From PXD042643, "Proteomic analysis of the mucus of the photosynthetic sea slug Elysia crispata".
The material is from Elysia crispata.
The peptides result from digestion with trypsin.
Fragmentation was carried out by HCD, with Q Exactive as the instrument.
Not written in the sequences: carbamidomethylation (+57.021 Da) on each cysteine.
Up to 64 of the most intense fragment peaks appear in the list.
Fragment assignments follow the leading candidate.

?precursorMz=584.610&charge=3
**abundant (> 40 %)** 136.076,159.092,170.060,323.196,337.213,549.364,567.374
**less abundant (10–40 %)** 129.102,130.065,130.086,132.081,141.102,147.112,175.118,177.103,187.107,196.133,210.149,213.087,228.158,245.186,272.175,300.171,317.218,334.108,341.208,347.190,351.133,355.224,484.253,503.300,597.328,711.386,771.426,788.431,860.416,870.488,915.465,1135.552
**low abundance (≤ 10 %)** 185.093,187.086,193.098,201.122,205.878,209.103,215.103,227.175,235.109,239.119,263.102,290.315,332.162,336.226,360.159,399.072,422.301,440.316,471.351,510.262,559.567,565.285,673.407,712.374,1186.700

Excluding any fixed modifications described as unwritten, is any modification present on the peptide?
Modifications to report: none.

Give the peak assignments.
129.102: y1-H2O
130.086: y1-NH3
136.076: immonium Y
147.112: y1
159.092: immonium W
347.190: y3
484.253: y4
597.328: y5
711.386: y6
915.465: y8
1135.552: y10

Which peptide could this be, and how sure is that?
WPDFAGYGFNLHAEK (very high)

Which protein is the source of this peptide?
PDZ domain-containing protein (RRG08_044654, A0AAE1B5H9), residues 19 to 33.

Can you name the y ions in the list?
y1, y3, y4, y5, y6, y8 and y10.

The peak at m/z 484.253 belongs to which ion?
Identity of m/z 484.253: y4 - the last 4 residues (HAEK), charge 1+.